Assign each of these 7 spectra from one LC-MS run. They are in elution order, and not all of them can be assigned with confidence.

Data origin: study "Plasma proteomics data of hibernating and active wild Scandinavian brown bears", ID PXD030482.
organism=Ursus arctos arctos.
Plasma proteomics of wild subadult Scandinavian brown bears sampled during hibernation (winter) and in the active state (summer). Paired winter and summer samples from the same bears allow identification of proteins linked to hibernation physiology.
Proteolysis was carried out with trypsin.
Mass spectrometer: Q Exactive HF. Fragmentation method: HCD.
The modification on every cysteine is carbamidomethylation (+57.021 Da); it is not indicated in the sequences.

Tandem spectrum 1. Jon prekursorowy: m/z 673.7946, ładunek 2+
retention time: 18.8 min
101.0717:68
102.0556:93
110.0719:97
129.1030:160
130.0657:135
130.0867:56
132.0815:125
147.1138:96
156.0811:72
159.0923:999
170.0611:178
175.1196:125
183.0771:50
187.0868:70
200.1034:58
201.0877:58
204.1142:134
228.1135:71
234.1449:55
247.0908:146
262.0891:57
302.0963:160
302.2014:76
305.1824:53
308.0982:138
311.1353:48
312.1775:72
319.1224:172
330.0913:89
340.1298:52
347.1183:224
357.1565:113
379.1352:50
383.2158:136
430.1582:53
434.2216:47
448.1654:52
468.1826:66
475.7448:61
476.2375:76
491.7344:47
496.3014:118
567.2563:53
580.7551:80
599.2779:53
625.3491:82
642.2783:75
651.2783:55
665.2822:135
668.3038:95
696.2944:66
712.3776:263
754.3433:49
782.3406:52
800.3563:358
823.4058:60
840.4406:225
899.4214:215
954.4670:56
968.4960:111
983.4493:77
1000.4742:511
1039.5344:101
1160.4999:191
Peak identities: 147.1138 is y1 +K | 234.1449 is y2 +S | 305.1824 is y3 +A | 434.2216 is y4 +E | 800.3563 is y7 +S(+27.99)NH | 899.4214 is y8 +V | 1000.4742 is y9 +T | 1160.4999 is y10 +C | 580.7551 is y10^2+ | 347.1183 is b2 +WC | 448.1654 is b3 +T | 129.1030 is y1-H2O | 130.0867 is y1-NH3 | 668.3038 is y6-NH3 | 782.3406 is y7-H2O | 983.4493 is y9-NH3 | 491.7344 is y9-H2O^2+ | 430.1582 is b3-H2O | 319.1224 is a2 | 665.2822 is prec-NH3^2+ | 183.0771 is internal-EA-H2O | 201.0877 is internal-EA | 102.0556 is immonium E | 110.0719 is immonium H | 159.0923 is immonium W
Best candidate: WCTVS(+27.99)NHEASK (55%)
Precursor neutral mass: 1345.575 Da

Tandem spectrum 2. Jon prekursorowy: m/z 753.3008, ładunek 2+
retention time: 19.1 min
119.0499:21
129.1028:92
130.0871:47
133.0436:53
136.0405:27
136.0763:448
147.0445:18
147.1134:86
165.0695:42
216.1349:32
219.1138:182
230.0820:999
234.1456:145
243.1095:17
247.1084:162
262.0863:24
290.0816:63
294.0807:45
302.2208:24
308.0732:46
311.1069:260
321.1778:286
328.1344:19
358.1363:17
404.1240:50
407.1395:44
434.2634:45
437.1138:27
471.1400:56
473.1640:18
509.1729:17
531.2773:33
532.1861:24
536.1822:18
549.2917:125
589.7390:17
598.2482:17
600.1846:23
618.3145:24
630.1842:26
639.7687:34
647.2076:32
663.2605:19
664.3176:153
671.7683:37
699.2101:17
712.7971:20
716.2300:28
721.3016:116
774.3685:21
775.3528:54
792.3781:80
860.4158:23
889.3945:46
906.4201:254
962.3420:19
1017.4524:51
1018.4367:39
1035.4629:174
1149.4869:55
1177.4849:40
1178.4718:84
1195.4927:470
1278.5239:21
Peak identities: 147.1134 is y1 +K | 234.1456 is y2 +S | 321.1778 is y3 +S | 434.2634 is y4 +I | 549.2917 is y5 +S(+27.99) | 664.3176 is y6 +D | 792.3781 is y7 +Q | 906.4201 is y8 +N | 1035.4629 is y9 +E | 1195.4927 is y10 +C | 598.2482 is y10^2+ | 671.7683 is y11^2+ +M(+15.99) | 311.1069 is b2 +YM(+15.99) | 471.1400 is b3 +C | 600.1846 is b4 +E | 129.1028 is y1-H2O | 130.0871 is y1-NH3 | 216.1349 is y2-H2O | 531.2773 is y5-H2O | 774.3685 is y7-H2O | 775.3528 is y7-NH3 | 889.3945 is y8-NH3 | 1017.4524 is y9-H2O | 1018.4367 is y9-NH3 | 1177.4849 is y10-H2O | 1178.4718 is y10-NH3 | 589.7390 is y10-NH3^2+ | 1278.5239 is y11-CH4SO | 639.7687 is y11-CH4SO^2+ | 663.2605 is y11-NH3^2+ | 247.1084 is b2-CH4SO | 407.1395 is b3-CH4SO | 536.1822 is b4-CH4SO | 721.3016 is prec-CH4SO^2+ | 243.1095 is internal-NQ | 262.0863 is internal-CE-CO | 290.0816 is internal-CE | 308.0732 is internal-M(+15.99)C | 358.1363 is internal-NQD | 404.1240 is internal-CEN | 473.1640 is internal-NQDS(+27.99) | 532.1861 is internal-CENQ | 133.0436 is immonium C(cam) | 136.0763 is immonium Y
Best candidate: YM(+15.99)CENQDS(+27.99)ISSK (90%)
Mods: oxidation on M2 and formylation on S8 | Formula: C59H92N16O26S2 | Precursor mass error: +4.0 ppm | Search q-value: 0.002 | Precursor neutral mass: 1504.587 Da

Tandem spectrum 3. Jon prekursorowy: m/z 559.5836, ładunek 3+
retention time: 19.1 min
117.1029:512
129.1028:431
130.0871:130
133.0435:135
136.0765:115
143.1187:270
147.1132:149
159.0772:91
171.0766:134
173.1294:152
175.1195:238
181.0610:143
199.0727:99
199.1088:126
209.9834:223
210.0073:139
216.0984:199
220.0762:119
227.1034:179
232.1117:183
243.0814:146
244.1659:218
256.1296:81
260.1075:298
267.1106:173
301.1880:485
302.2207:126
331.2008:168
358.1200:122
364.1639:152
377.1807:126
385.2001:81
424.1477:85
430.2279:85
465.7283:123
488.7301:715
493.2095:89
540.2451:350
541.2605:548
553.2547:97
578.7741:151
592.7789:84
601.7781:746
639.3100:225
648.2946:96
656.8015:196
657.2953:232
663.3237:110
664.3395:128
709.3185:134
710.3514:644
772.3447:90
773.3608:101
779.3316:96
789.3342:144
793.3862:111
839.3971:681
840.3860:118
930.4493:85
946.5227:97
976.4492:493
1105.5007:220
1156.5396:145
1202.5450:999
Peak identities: 175.1195 is y1 +R | 377.1807 is y3 +S(+27.99)S | 540.2451 is y4 +Y | 639.3100 is y5 +V | 710.3514 is y6 +A | 839.3971 is y7 +E | 976.4492 is y8 +H | 488.7301 is y8^2+ | 1105.5007 is y9 +E | 553.2547 is y9^2+ | 1202.5450 is y10 +P | 601.7781 is y10^2+ | 709.3185 is y12^2+ +SQ | 789.3342 is y13^2+ +C | 260.1075 is b2 +VC | 592.7789 is y10-H2O^2+ | 656.8015 is y11-H2O^2+ | 657.2953 is y11-NH3^2+ | 232.1117 is a2 | 199.1088 is internal-PE-CO | 216.0984 is internal-SQ | 227.1034 is internal-PE | 267.1106 is internal-EH | 364.1639 is internal-PEH | 493.2095 is internal-PEHE | 133.0435 is immonium C(cam) | 136.0765 is immonium Y
Best candidate: VCSQPEHEAVYS(+27.99)SR (45%); alternatively VCSQPEHEAVYSS(+27.99)R (45%)
Positional isomers that this scan does not fully resolve.
Precursor neutral mass: 1675.729 Da

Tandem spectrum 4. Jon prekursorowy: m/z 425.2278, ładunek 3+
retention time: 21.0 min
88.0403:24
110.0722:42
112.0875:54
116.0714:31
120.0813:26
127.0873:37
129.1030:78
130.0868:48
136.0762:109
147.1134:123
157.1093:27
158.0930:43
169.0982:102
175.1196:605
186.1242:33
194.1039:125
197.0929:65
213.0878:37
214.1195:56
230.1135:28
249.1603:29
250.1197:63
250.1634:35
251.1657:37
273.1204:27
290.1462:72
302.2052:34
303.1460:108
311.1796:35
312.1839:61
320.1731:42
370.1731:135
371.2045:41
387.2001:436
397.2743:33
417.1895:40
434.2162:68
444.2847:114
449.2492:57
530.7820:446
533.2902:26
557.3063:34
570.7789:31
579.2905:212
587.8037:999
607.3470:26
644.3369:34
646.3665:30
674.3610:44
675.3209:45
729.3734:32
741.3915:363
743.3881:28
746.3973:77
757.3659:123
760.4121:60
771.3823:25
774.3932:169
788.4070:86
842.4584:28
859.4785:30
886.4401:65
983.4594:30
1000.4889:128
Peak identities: 175.1196 is y1 +R | 290.1462 is y2 +D | 387.2001 is y3 +P | 194.1039 is y3^2+ | 557.3063 is y5 +GI | 644.3369 is y6 +S | 741.3915 is y7 +P | 449.2492 is y8^2+ +R | 530.7820 is y9^2+ +Y | 587.8037 is y10^2+ +N | 214.1195 is b2 +VN | 533.2902 is b4 +YR | 774.3932 is b7 +PSG | 157.1093 is y1-H2O | 158.0930 is y1-NH3 | 273.1204 is y2-NH3 | 370.1731 is y3-NH3 | 579.2905 is y10-NH3^2+ | 197.0929 is b2-NH3 | 757.3659 is b7-NH3 | 186.1242 is a2 | 746.3973 is a7 | 213.0878 is internal-PD | 320.1731 is internal-YR | 434.2162 is internal-NYR | 88.0403 is immonium D | 112.0875 is immonium R-NH3 | 136.0762 is immonium Y
Best candidate: VNYRPSGIPDR (75%)
Precursor neutral mass: 1272.662 Da

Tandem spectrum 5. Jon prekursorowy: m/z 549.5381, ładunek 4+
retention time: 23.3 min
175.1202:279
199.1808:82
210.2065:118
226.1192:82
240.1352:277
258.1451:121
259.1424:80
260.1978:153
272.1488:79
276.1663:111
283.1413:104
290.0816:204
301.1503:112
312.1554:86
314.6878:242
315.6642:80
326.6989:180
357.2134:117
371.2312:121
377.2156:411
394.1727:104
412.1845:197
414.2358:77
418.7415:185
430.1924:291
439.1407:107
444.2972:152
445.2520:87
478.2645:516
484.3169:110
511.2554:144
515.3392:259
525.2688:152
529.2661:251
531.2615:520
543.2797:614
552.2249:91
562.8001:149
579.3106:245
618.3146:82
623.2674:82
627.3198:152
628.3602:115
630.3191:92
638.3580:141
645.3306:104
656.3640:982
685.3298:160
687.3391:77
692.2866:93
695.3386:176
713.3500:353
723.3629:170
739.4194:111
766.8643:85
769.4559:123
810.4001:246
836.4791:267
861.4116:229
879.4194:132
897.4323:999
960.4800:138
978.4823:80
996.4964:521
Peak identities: 175.1202 is y1 +R | 276.1663 is y2 +T | 377.2156 is y3 +T | 478.2645 is y4 +T | 579.3106 is y5 +T | 723.3629 is y7 +GS | 810.4001 is y8 +S | 897.4323 is y9 +S | 996.4964 is y10 +V | 562.8001 is y11^2+ +K | 627.3198 is y12^2+ +E | 713.3500 is y14^2+ +GN(+0.98) | 301.1503 is b3 +GDK | 430.1924 is b4 +E | 543.2797 is b5 +L | 656.3640 is b6 +L | 769.4559 is b7 +I | 259.1424 is y2-NH3 | 879.4194 is y9-H2O | 978.4823 is y10-H2O | 618.3146 is y12-H2O^2+ | 283.1413 is b3-H2O | 412.1845 is b4-H2O | 525.2688 is b5-H2O | 638.3580 is b6-H2O | 240.1352 is internal-KE-H2O | 258.1451 is internal-KE | 357.2134 is internal-EKV | 371.2312 is internal-KEL | 484.3169 is internal-KELL
Best candidate: GDKELLIGN(+0.98)EKVSSGSTTTTR with an M+1 precursor (90%)
Mods: deamidation on N9 | Formula: C90H156N26O37 | Precursor neutral mass: 2194.123 Da (M+1 peak)

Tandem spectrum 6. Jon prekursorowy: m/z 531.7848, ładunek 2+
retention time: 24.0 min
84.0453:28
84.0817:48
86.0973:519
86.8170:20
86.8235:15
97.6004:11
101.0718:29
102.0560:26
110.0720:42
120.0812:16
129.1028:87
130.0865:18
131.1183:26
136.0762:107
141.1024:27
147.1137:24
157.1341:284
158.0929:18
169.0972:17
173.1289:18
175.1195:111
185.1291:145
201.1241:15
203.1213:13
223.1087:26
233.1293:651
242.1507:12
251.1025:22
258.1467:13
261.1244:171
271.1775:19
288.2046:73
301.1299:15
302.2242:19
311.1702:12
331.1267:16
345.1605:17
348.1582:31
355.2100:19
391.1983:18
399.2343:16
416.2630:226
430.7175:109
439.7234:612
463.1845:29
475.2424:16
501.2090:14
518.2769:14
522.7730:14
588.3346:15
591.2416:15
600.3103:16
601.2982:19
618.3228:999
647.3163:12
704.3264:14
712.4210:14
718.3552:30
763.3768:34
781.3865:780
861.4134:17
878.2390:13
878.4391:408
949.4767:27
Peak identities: 175.1195 is y1 +R | 288.2046 is y2 +L | 416.2630 is y3 +Q | 618.3228 is y5 +SD | 781.3865 is y6 +Y | 391.1983 is y6^2+ | 878.4391 is y7 +P | 439.7234 is y7^2+ | 949.4767 is y8 +A | 475.2424 is y8^2+ | 185.1291 is b2 +LA | 158.0929 is y1-NH3 | 271.1775 is y2-NH3 | 399.2343 is y3-NH3 | 600.3103 is y5-H2O | 601.2982 is y5-NH3 | 763.3768 is y6-H2O | 861.4134 is y7-NH3 | 430.7175 is y7-H2O^2+ | 157.1341 is a2 | 141.1024 is internal-AP-CO | 169.0972 is internal-AP | 223.1087 is internal-YS-CO | 233.1293 is internal-PY-CO | 242.1507 is internal-QL | 251.1025 is internal-YS | 261.1244 is internal-PY | 331.1267 is internal-SDQ | 348.1582 is internal-PYS | 463.1845 is internal-PYSD | 591.2416 is internal-PYSDQ | 704.3264 is internal-PYSDQL | 84.0453 is immonium Q-NH3 | 86.0973 is immonium L/I | 101.0718 is immonium Q | 136.0762 is immonium Y
Best candidate: LAPYSDQLR (99%)
Mods: none | Formula: C47H75N13O15 | Precursor mass error: +4.2 ppm | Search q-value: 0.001 | Protein match: Apolipoprotein A-I (APOA1, A0A452S0P0) | Residues: 186-194 | Precursor neutral mass: 1061.555 Da

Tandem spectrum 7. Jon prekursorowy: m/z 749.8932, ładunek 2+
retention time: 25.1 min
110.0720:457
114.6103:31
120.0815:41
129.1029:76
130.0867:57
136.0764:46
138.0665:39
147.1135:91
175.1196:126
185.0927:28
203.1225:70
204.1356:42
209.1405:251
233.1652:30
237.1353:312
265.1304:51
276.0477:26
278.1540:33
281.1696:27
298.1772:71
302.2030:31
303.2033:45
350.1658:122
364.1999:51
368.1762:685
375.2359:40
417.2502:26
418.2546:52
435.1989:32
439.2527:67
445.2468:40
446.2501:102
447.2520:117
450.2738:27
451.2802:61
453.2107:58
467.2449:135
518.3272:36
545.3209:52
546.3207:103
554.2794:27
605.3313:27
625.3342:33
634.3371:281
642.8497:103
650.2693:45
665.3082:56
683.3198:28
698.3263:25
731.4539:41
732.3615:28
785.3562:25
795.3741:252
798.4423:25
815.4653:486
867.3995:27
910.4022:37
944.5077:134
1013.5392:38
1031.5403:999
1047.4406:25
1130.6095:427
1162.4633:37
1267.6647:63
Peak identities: 175.1196 is y1 +R | 375.2359 is y3 +TV | 605.3313 is y5 +TE | 815.4653 is y7 +PL | 944.5077 is y8 +E | 1031.5403 is y9 +S | 1130.6095 is y10 +V | 1267.6647 is y11 +H | 634.3371 is y11^2+ | 368.1762 is b3 +MVH | 467.2449 is b4 +V | 554.2794 is b5 +S | 683.3198 is b6 +E | 798.4423 is y7-NH3 | 625.3342 is y11-H2O^2+ | 350.1658 is b3-H2O | 665.3082 is b6-H2O | 203.1225 is a2 | 439.2527 is a4 | 209.1405 is internal-VH-CO | 237.1353 is internal-VH | 453.2107 is internal-HVSE | 110.0720 is immonium H
Best candidate: MVHVSEPLTETVR with an M+1 precursor (99%)
Mods: none | Formula: C64H108N18O21S | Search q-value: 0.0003 | Precursor neutral mass: 1497.772 Da (M+1 peak)